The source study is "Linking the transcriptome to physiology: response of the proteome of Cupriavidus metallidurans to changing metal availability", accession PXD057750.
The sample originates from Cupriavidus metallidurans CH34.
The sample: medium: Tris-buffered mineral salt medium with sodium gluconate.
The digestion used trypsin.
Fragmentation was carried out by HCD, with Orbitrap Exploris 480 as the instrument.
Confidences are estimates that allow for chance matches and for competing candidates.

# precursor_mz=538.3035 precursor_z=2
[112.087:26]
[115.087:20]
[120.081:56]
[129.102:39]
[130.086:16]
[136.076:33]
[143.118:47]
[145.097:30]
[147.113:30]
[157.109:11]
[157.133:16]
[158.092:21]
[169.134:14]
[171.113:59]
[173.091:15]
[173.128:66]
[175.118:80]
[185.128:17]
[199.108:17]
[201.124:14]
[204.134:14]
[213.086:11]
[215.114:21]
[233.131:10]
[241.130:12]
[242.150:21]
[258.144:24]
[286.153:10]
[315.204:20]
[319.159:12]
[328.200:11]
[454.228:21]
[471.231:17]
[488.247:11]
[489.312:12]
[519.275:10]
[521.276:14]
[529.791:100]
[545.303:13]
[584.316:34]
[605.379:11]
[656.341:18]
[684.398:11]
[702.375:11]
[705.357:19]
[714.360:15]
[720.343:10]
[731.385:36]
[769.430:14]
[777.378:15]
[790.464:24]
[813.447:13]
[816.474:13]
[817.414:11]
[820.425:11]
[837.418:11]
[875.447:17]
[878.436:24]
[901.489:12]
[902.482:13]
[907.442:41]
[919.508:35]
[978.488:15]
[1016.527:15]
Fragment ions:
  175.12 y1
  605.38 y5
  790.46 y7
  919.51 y8
  286.15 b2
  471.23 b4
  584.32 b5
  731.39 b6
  901.49 b8
  157.11 y1-18
  158.09 y1-17
  215.11 y2-17
  328.20 y3-17
  902.48 y8-17
  714.36 b6-17
  529.79 p-17^2
  112.09 imm(R-17)
  120.08 imm(F)
What it could be:
#1 RENALFLGR | very high, 99%
Mods: none; Calculated monoisotopic mass: 1074.5934 Da; Bond coverage: 6 of 8; Measured neutral mass: 1074.592 Da